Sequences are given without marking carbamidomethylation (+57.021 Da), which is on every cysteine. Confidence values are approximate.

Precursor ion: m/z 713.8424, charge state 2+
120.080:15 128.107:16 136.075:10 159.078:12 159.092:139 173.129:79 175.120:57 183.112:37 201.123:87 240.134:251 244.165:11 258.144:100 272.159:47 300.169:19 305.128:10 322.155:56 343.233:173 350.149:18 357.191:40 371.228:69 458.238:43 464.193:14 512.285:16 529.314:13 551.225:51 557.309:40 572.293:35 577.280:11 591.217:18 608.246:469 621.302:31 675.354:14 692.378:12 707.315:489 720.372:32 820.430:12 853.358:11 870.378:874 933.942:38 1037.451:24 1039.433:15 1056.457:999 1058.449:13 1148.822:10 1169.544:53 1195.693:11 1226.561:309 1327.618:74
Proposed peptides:
1. VTGLWYVGSCER - 99%
Mods: only the fixed ones
Elemental formula: C63H95N17O19S
Error: -0.6 ppm
Share of listed intensity explained: 95%
Cleavages seen: 10 of 11
Neutral mass: 1425.670 Da
Order taken from the database: C10-E11
Peak labels: 136.075 is Y immonium, 159.078 is TG internal, 159.092 is W immonium, 173.129 is a2, 175.120 is y1, 183.112 is b2-H2O, 201.123 is b2, 240.134 is b3-H2O, 258.144 is b3, 272.159 is TGL internal, 300.169 is LW internal, 322.155 is WY-CO internal, 343.233 is a4, 350.149 is WY internal, 357.191 is GLW internal, 371.228 is b4, 458.238 is TGLW internal, 464.193 is y3, 529.314 is a5, 551.225 is y4, 557.309 is b5, 591.217 is y5-NH3, 608.246 is y5, 692.378 is a6, 707.315 is y6, 720.372 is b6, 853.358 is y7-NH3, 870.378 is y7, 1039.433 is y8-NH3, 1056.457 is y8, 1169.544 is y9, 1226.561 is y10, 1327.618 is y11

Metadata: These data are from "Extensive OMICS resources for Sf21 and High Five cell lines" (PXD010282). The study's record names Spodoptera frugiperda and Trichoplusia ni. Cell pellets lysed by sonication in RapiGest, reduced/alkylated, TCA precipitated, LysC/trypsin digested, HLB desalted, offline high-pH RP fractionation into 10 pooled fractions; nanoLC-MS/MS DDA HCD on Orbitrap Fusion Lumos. Recorded for this sample: strain: High Five; material: cells; extract: tryptic peptides, high pH reversed-phase prefractionated; method: MaxQuant Andromeda peak list, HCD FTMS. Proteolysis was carried out with trypsin. Multiply charged fragments may be listed at their singly charged m/z, since the data were charge-deconvoluted.